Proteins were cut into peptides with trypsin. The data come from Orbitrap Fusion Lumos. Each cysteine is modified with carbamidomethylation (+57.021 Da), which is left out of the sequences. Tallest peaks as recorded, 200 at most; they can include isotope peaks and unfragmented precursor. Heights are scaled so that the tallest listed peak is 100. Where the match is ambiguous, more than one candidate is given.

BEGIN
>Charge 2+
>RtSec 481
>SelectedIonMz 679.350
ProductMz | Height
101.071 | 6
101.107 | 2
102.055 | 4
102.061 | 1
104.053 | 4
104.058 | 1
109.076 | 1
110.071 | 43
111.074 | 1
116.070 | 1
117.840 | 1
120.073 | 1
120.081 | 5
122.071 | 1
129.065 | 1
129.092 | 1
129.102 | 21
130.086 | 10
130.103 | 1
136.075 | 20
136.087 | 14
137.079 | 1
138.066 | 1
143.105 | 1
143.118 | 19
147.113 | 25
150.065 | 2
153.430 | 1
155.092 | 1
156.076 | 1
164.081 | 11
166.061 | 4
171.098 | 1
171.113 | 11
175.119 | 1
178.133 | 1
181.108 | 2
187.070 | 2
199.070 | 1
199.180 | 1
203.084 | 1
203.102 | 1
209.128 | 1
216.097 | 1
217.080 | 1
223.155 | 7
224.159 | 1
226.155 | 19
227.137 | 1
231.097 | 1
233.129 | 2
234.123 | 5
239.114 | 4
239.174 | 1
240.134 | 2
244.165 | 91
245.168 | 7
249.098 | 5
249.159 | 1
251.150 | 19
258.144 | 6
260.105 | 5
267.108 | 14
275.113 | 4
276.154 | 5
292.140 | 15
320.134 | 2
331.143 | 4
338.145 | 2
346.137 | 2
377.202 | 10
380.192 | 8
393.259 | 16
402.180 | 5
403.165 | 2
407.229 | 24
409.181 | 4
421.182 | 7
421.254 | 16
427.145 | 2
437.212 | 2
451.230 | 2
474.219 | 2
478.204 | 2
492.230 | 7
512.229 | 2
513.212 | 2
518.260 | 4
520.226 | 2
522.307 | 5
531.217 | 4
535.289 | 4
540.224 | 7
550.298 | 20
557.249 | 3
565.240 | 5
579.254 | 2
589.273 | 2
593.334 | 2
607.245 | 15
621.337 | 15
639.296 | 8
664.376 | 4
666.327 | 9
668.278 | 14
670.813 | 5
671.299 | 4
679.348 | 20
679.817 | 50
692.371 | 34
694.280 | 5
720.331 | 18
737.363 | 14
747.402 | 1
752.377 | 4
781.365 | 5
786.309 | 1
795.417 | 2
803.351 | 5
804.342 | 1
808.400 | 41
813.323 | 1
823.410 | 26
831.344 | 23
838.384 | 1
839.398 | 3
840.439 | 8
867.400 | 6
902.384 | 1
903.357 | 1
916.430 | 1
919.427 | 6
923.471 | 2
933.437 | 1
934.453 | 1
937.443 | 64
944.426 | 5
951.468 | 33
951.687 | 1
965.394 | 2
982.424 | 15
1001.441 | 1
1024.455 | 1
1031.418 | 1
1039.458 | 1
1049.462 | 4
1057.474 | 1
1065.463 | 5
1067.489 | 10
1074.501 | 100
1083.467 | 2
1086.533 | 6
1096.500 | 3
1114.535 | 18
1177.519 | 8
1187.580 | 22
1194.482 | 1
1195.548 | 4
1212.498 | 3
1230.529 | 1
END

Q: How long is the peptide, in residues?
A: Residue count: 12.

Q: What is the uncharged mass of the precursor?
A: 1356.685 Da, calculated as (m/z − 1.00728) × 2.

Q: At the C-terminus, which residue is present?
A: Residue: lysine (K).

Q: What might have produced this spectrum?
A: GILHEAAMQYPK
P(correct): 99%

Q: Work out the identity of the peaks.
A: 147.113 = y(1), 244.165 = y(2), 407.229 = y(3), 535.289 = y(4), 666.327 = y(5), 737.363 = y(6), 808.400 = y(7), 937.443 = y(8), 1074.501 = y(9), 1187.580 = y(10), 171.113 = b(2), 421.254 = b(4), 550.298 = b(5), 621.337 = b(6), 692.371 = b(7), 823.410 = b(8), 951.468 = b(9), 1114.535 = b(10), 129.102 = y(1)-H2O, 130.086 = y(1)-NH3, 226.155 = y(2)-H2O, 227.137 = y(2)-NH3, 518.260 = y(4)-NH3, 720.331 = y(6)-NH3, 919.427 = y(8)-H2O, 1057.474 = y(9)-NH3, 143.118 = a(2), 393.259 = a(4), 664.376 = a(7), 795.417 = a(8), 923.471 = a(9), 1086.533 = a(10), 679.348 = p^2, 203.084 = int AM, 223.155 = int LH-CO, 239.114 = int HE-CO, 249.098 = int HE-H2O, 251.150 = int LH, 260.105 = int MQ, 267.108 = int HE, 320.134 = int HEA-H2O, 331.143 = int AMQ, 338.145 = int HEA, 380.192 = int LHE, 402.180 = int AAMQ, 403.165 = int EAAM, 409.181 = int HEAA, 451.230 = int LHEA, 101.071 = immonium Q, 101.107 = immonium K, 102.055 = immonium E, 104.053 = immonium M, 110.071 = immonium H, 136.075 = immonium Y, 111.074 = immonium H isotope, 130.103 = y(1)-H2O isotope, 137.079 = immonium Y isotope, 224.159 = int LH-CO isotope, 245.168 = y(2) isotope

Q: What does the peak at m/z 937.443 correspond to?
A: The annotation at m/z 937.443 is y(8), which stands for the last 8 residues (EAAMQYPK), charge 1+.